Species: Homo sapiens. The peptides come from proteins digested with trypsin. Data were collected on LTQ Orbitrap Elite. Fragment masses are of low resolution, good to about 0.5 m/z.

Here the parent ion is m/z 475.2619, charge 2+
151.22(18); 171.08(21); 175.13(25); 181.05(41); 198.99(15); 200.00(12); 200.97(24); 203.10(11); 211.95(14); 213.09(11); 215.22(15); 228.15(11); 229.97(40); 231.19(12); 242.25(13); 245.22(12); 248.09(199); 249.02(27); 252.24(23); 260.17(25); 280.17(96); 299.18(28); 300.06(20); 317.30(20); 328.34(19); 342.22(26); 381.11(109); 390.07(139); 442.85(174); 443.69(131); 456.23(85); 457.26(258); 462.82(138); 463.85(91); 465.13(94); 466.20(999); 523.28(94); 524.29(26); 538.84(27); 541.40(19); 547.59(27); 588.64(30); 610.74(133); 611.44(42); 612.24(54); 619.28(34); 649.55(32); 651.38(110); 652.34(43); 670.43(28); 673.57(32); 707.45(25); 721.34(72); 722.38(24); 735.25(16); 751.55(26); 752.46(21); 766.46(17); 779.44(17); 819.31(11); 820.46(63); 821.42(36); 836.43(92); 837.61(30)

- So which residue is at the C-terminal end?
  The residue is arginine (R).

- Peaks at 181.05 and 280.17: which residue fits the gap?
  The distance between the peaks is 99.12, which fits the residue mass of valine (V), 99.07.

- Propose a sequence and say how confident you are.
  IGQQNEVR[Label:13C(6)]
Reliability: confident, 99%
Alternatives: none found

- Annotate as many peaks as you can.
  171.08 b2, 181.05 y1, 280.17 y2, 299.18 b3, 390.07 y6 2+, 466.20 precursor-H2O 2+, 523.28 y4, 651.38 y5, 670.43 b6, 836.43 y7, 837.61 y7 13C

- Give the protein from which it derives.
  SWI/SNF-related matrix-associated actin-dependent regulator of chromatin subfamily A member 2 (SMARCA2, P51531), residues 1163 to 1170 (not unique: other genes encoding it, 1).

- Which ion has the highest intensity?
  m/z 466.20, ion precursor-H2O 2+, the whole peptide after loss of water.

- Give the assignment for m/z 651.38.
  Assignment for m/z 651.38: y5, i.e. the last 5 residues (QNEVR), charge 1+.

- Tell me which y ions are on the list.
  y1, y2, y4, y5, y6 and y7.